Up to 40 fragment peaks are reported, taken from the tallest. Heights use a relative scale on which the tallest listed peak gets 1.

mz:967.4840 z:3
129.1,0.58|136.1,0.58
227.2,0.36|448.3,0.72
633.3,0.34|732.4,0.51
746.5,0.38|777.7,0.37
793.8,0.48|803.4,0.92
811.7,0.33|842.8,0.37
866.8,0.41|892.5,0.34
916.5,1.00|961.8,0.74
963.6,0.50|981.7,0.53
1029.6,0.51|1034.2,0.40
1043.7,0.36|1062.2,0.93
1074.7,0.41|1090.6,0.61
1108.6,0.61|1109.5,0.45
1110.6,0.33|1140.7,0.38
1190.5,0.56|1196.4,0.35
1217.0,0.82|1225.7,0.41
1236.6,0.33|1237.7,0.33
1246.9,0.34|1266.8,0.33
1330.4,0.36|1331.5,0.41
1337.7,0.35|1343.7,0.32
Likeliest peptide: YSEAAELRSTASLLATQESDVMVGPFK
Estimated confidence: 0.90
Theoretical neutral mass: 2899.4273 Da; Protein match: PALM2-AKAP2 fusion protein (Pakap, O54931); Location: 900-926; Protein's organism: Mus musculus
Peak annotations: 448.3 (y4) | 1108.6 (y10 or b10) | 129.1 (y1-H2O) | 136.1 (immonium Y) | 1190.5 (y22++) | 793.8 (y22+++) | 1225.7 (y23++) | 777.7 (y7) | 1337.7 (y12) | 892.5 (y8) | 1236.6 (y11) | 1266.8 (b12)

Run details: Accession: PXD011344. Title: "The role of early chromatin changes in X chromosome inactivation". Sample source (organism): Mus musculus. Digestion: trypsin. Fragmentation: HCD; instrument: Orbitrap Fusion. Fragment m/z values are accurate only to about 0.5.